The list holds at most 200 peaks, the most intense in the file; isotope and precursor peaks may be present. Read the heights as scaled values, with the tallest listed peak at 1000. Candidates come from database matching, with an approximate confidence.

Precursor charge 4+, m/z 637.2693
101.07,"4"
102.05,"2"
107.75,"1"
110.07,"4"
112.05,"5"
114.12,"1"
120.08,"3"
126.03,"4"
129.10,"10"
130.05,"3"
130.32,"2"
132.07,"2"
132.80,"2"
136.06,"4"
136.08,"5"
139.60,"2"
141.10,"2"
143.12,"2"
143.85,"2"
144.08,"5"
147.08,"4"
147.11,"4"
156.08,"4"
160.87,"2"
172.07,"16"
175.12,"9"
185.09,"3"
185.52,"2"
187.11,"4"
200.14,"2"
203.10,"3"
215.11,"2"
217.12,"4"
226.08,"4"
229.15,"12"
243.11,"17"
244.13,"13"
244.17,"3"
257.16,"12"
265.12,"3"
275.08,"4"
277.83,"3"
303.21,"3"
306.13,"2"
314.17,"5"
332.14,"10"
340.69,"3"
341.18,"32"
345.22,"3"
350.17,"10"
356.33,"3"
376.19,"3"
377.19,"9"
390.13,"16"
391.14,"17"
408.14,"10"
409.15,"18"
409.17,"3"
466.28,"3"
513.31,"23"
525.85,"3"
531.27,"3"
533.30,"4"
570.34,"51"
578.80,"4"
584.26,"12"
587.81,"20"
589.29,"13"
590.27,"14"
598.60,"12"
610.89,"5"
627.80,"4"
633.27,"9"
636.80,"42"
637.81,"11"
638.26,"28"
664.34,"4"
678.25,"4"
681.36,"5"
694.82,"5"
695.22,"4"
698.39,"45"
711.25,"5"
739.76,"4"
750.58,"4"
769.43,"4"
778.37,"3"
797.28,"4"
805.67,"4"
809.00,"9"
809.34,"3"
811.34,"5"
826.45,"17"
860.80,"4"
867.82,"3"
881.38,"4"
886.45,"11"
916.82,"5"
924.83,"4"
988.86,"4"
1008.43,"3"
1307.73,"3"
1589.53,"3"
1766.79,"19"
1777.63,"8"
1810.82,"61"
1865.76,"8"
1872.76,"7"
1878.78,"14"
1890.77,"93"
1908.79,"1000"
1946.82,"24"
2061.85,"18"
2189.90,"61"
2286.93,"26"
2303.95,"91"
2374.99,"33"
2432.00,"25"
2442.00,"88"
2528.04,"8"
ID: NGANGADGEAGEDGPAGNQGAQGPAGLR with a calcium ion in place of two protons (+37.947 Da) (unlocalised)
Est. probability: 0.40
Competing matches: nothing close
Measured neutral mass: 2545.048 Da
Labelled peaks:
175.12 → y1 +R
345.22 → y3 +GL
513.31 → y5 +PA
257.16 → y5++
570.34 → y6 +G
698.39 → y7 +Q
769.43 → y8 +A
826.45 → y9 +G
1946.82 → y21
2061.85 → y22 +D
2189.90 → y24 +GA
2303.95 → y25 +N
2374.99 → y26 +A
2432.00 → y27 +G
172.07 → b2 +NG
243.11 → b3 +A
1777.63 → b20
681.36 → y7-NH3
2286.93 → y25-NH3
226.08 → b3-NH3
144.08 → a2
215.11 → a3
101.07 → Imm-Q
102.05 → Imm-E

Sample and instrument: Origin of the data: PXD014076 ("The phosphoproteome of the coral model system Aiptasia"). organism=Exaiptasia diaphana. Recorded for this sample: material: whole anemones; extract: TiO2 phosphopeptide enrichment after high pH fractionation. Cleavage enzyme: trypsin. Processing: isotope clusters collapsed and converted to charge 1; other peaks left as measured.